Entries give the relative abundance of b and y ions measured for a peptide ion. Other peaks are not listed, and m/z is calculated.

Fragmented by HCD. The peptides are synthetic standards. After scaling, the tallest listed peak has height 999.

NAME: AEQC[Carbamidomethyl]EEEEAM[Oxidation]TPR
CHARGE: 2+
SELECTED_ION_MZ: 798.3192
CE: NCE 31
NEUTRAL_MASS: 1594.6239
#mz	norm. int.	Annotation
175.119	320	y1
201.087	519	b2
272.172	679	y2
329.146	470	b3
373.219	569	y3
489.176	160	b4
520.255	390	y4
591.292	739	y5
618.219	130	b5
720.334	839	y6
849.377	789	y7
978.420	999	y8
1107.462	759	y9
1267.493	779	y10
1395.552	200	y11
//

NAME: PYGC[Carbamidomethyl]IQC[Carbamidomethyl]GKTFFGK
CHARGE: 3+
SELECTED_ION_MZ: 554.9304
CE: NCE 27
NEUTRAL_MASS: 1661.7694
#mz	norm. int.	Annotation
147.113	48	y1
204.134	143	y2
261.123	166	b2
318.145	48	b3
351.203	71	y3
472.737	48	y8 2+
478.175	71	b4
498.271	24	y4
536.766	48	y9 2+
591.260	71	b5
593.308	71	y10 2+
599.319	95	y5
673.323	95	y11 2+
701.834	999	y12 2+
719.318	48	b6
783.366	690	y13 2+
944.466	119	y8
1072.524	48	y9
//

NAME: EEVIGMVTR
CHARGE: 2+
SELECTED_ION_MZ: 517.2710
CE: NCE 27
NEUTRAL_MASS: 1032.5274
#mz	norm. int.	Annotation
175.119	50	y1
259.092	280	b2
276.167	70	y2
338.694	90	y6 2+
358.161	160	b3
375.235	150	y3
388.228	30	y7 2+
506.276	100	y4
563.297	999	y5
676.381	480	y6
775.449	250	y7
//

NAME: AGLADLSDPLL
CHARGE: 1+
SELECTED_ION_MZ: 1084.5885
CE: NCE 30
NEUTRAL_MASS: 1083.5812
#mz	norm. int.	Annotation
242.150	539	b3
245.186	110	y2
313.187	290	b4
342.239	999	y3
428.214	859	b5
457.266	200	y4
541.298	410	b6
544.298	20	y5
628.330	160	b7
657.382	40	y6
743.357	400	b8
772.409	20	y7
840.410	70	b9
953.494	100	b10
//

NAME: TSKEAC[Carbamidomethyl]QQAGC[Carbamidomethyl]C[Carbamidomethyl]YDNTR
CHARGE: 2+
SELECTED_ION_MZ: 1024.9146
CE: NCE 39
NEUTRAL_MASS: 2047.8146
#mz	norm. int.	Annotation
175.119	240	y1
276.167	230	y2
390.210	999	y3
446.225	470	b4
517.262	250	b5
988.361	190	y7
1045.383	759	y8
1116.420	849	y9
1244.478	350	y10
1372.537	240	y11
1532.568	350	y12
1603.605	400	y13
//

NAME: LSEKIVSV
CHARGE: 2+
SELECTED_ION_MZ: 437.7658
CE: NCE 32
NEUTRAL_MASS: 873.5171
#mz	norm. int.	Annotation
118.086	490	y1
201.123	290	b2
205.118	909	y2
286.176	20	b5 2+
304.187	40	y3
330.166	60	b3
417.271	40	y4
458.261	999	b4
545.366	170	y5
571.345	410	b5
670.413	270	b6
674.408	220	y6
757.445	120	b7
761.440	519	y7
//

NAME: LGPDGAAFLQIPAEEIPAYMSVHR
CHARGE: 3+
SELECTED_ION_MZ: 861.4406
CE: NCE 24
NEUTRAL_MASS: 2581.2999
#mz	norm. int.	Annotation
175.119	30	y1
312.178	10	y2
383.193	40	b4
480.740	500	y8 2+
498.278	30	y4
511.251	50	b6
537.282	40	y9 2+
582.288	60	b7
629.319	40	y5
729.357	80	b8
750.369	260	y13 2+
792.382	60	y6
806.911	70	y14 2+
842.441	80	b9
863.419	50	y7
870.941	40	y15 2+
927.483	70	y16 2+
960.472	999	y8
970.499	150	b10
1001.017	70	y17 2+
1036.535	60	y18 2+
1072.054	10	y19 2+
1073.556	40	y9
1083.583	400	b11
1100.565	30	y20 2+
1158.078	10	y21 2+
1202.599	30	y10
1251.673	20	b13
1331.641	20	y11
1380.716	20	b14
1402.678	10	y12
1499.731	110	y13
1509.758	130	b15
1622.842	60	b16
//

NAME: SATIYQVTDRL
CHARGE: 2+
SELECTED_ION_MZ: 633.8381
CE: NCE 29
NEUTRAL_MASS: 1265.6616
#mz	norm. int.	Annotation
159.076	120	b2
260.124	370	b3
288.203	80	y2
373.208	100	b4
403.230	60	y3
447.738	70	y7 2+
504.278	280	y4
536.271	20	b5
554.803	20	y9 2+
568.291	10	b10 2+
603.346	330	y5
664.330	10	b6
731.405	410	y6
894.468	999	y7
1007.552	170	y8
1108.600	90	y9
//

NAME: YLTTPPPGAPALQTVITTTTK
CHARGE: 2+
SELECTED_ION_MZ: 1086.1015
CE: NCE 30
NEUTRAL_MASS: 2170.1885
#mz	norm. int.	Annotation
147.113	20	y1
248.160	30	y2
277.155	110	b2
349.208	30	y3
378.202	40	b3
450.256	30	y4
479.250	10	b4
551.304	70	y5
637.372	30	y12 2+
664.388	50	y6
701.401	10	y14 2+
749.927	110	y15 2+
763.456	20	y7
798.454	539	y16 2+
846.980	999	y17 2+
864.504	30	y8
897.504	10	y18 2+
898.467	20	b9
992.562	30	y9
1105.646	20	y10
1273.736	150	y12
1344.773	20	y13
1401.795	30	y14
1498.848	120	y15
1595.900	110	y16
1692.953	100	y17
//

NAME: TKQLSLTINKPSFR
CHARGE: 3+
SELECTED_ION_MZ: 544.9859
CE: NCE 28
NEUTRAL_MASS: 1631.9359
#mz	norm. int.	Annotation
175.119	30	y1
230.150	310	b2
253.640	30	y4 2+
317.687	20	y5 2+
358.208	130	b3
374.709	50	y6 2+
386.732	10	b7 2+
409.219	20	y3
431.251	30	y7 2+
471.293	50	b4
481.775	70	y8 2+
506.272	500	y4
538.317	60	y9 2+
558.325	20	b5
564.343	10	b10 2+
581.833	250	y10 2+
634.367	70	y5
638.375	460	y11 2+
671.409	30	b6
702.404	999	y12 2+
748.410	160	y6
766.451	20	y13 2+
772.456	50	b7
861.494	50	y7
885.540	20	b8
962.542	50	y8
999.583	20	b9
1075.626	10	y9
1162.658	40	y10
//

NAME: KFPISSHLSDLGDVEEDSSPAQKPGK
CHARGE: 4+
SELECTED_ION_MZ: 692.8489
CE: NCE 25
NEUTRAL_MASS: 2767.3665
#mz	norm. int.	Annotation
147.113	14	y1
276.171	260	b2
301.187	164	y3
363.219	246	y7 2+
399.219	137	b7 2+
406.735	82	y8 2+
429.282	55	y4
450.251	82	y9 2+
455.761	137	b8 2+
499.277	55	b9 2+
507.764	55	y10 2+
542.611	27	b15 3+
556.790	55	b10 2+
557.341	27	y5
572.286	55	y11 2+
613.332	68	b11 2+
623.967	14	b17 3+
628.378	27	y6
636.807	41	y12 2+
641.843	27	b12 2+
652.978	27	b18 3+
686.341	55	y13 2+
699.357	205	b13 2+
703.675	14	y20 3+
725.430	424	y7
732.685	14	y21 3+
748.891	192	b14 2+
761.696	41	y22 3+
772.365	110	y15 2+
797.430	41	b7
799.391	27	y23 3+
812.462	68	y8
813.412	178	b15 2+
828.907	55	y16 2+
831.742	999	y24 3+
874.761	27	b25 3+
877.933	55	b16 2+
880.764	329	y25 3+
886.421	55	y17 2+
899.495	55	y9
929.937	205	y18 2+
935.447	68	b17 2+
978.963	41	b18 2+
986.479	82	y19 2+
1014.521	41	y10
1022.479	68	b19 2+
1143.564	27	y11
1170.553	27	b22 2+
1272.607	14	y12
//